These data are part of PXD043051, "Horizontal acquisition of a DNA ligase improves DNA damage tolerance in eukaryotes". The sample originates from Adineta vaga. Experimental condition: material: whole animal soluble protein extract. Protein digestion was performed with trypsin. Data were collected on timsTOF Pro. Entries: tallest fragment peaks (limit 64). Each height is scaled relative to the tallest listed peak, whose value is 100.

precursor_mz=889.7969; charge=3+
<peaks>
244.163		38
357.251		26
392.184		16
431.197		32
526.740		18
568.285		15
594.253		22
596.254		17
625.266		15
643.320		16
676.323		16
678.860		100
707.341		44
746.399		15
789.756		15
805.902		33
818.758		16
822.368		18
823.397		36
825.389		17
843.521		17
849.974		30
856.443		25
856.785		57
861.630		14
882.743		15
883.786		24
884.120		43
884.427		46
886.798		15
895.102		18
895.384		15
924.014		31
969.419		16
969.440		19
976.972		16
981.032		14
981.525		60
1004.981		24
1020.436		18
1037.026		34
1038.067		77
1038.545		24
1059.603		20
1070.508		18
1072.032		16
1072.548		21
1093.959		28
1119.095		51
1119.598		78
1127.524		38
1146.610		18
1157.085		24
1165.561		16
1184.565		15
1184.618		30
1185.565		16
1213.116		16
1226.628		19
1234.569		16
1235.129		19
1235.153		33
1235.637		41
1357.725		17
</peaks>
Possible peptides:
- TPTMYLDFTLKPNSPVFTQEIPK (confidence 90%)
Modified residues: none | Chemical formula: C124H191N27O36S | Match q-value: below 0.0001 | Order not fixed by the main ion series: T1-P2, T9-K11, P12-E20, P22-K23
Marked peaks:
mz,ion
244.163,y2
357.251,y3
678.860,y12²⁺
849.974,y15²⁺
981.032,y17²⁺
1119.095,y19²⁺
1184.618,y20²⁺
1235.129,y21²⁺
431.197,b4
594.253,b5
707.341,b6
822.368,b7
969.440,b8
1226.628,y21-NH3²⁺
1165.561,b10-H2O
883.786,prec-H2O³⁺
884.120,prec-NH3³⁺
392.184,int. YLD
1119.598,y19²⁺ iso1
1235.637,y21²⁺ iso1